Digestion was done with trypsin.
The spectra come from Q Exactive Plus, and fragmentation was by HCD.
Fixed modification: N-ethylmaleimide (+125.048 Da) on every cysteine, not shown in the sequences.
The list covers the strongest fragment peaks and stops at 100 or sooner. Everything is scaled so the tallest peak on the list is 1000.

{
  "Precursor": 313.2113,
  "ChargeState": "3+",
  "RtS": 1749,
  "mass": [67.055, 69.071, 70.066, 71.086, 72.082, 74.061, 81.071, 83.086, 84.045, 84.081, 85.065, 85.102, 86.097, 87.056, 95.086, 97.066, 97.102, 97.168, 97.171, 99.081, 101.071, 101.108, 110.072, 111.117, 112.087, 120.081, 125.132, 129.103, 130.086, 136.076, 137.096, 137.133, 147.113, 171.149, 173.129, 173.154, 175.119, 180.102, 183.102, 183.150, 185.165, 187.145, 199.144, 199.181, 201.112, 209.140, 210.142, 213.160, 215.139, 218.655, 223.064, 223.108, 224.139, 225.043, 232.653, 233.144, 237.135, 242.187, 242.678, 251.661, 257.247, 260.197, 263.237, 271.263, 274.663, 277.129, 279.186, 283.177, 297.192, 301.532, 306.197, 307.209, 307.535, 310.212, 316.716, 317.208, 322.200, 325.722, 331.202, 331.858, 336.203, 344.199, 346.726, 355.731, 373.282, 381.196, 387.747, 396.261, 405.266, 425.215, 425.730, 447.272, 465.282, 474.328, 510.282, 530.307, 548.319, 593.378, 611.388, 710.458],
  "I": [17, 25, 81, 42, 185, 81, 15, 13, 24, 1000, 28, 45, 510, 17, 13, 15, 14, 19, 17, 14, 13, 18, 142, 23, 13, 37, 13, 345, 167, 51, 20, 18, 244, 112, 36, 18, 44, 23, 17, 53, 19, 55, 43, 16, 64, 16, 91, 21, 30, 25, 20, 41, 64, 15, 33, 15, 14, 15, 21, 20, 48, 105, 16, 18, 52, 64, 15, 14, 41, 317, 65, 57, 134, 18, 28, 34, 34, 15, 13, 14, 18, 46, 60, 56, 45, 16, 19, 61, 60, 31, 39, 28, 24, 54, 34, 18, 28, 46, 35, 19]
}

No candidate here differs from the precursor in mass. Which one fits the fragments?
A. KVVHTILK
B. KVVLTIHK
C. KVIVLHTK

The answer is A. Count the b and y ions that match: 14 for A, 8 for B and 6 for C.

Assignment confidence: near certain
Peaks accounted for: 147.113 y1 | 74.061 y1++ | 260.197 y2 | 373.282 y3 | 187.145 y3++ | 474.328 y4 | 611.388 y5 | 306.197 y5++ | 710.458 y6 | 355.731 y6++ | 405.266 y7++ | 232.653 b4++ | 283.177 b5++ | 396.261 b7++ | 129.103 y1-H2O | 130.086 y1-NH3 | 242.187 y2-H2O | 593.378 y5-H2O | 297.192 y5-H2O++ | 346.726 y6-H2O++ | 310.212 b3-NH3 | 447.272 b4-NH3 | 224.139 b4-NH3++ | 548.319 b5-NH3 | 274.663 b5-NH3++ | 331.202 b6-NH3++ | 387.747 b7-NH3++ | 101.108 a1 | 307.209 precursor-H2O+++ | 307.535 precursor-NH3+++ | 171.149 internal VV-CO | 199.144 internal VV | 209.140 internal VH-CO | 215.139 internal TI | 237.135 internal VH | 336.203 internal VVH | 465.282 internal HTIL | 72.082 immonium V | 84.081 immonium K-NH3 | 86.097 immonium L/I | 110.072 immonium H